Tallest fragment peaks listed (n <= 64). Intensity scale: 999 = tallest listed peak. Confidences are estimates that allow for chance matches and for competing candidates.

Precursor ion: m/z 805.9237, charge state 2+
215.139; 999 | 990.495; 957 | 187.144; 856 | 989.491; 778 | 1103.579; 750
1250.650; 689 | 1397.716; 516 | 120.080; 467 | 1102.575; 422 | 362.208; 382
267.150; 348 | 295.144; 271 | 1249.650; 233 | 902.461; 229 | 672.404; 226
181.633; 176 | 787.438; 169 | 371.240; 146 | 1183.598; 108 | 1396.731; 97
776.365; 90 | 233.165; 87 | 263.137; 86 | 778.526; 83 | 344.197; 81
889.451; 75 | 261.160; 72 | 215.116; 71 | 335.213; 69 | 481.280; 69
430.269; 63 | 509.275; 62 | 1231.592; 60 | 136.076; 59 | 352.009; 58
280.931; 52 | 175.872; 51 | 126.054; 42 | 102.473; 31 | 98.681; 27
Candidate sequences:
1. TLFFLSDDSTLRPV: 99%
PTMs: none
Monoisotopic mass: 1609.8352 Da
Share of listed intensity explained: 68%
Backbone bonds with an ion: 8 of 13
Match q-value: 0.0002
Measured neutral mass: 1609.833 Da
Peptide ends: one end was not made by the enzyme
Annotation:
y3 371.24
y6 672.40
y7 787.44
y8 902.46
y9 989.49
y10 1102.58
y11 1249.65
b2 215.14
b3 362.21
b4 509.28
b3-H2O 344.20
a2 187.14
a4 481.28
int(LF-CO) 233.17
int(LF) 261.16
int(FF-CO) 267.15
int(FF) 295.14
Imm-F 120.08
y9 13C 990.50

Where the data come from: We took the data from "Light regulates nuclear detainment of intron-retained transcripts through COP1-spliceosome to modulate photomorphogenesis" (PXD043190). This sample is of Arabidopsis thaliana origin. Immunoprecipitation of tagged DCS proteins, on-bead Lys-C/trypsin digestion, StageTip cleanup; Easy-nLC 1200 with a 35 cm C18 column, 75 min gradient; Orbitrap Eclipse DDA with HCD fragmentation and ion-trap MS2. Conditions of this sample: genotype: DCS2 overexpression (YFP tag); treatment: immunoprecipitation bait DCS2 (YFP tag). Enzymatic digestion was performed using trypsin. The experiment used HCD for fragmentation.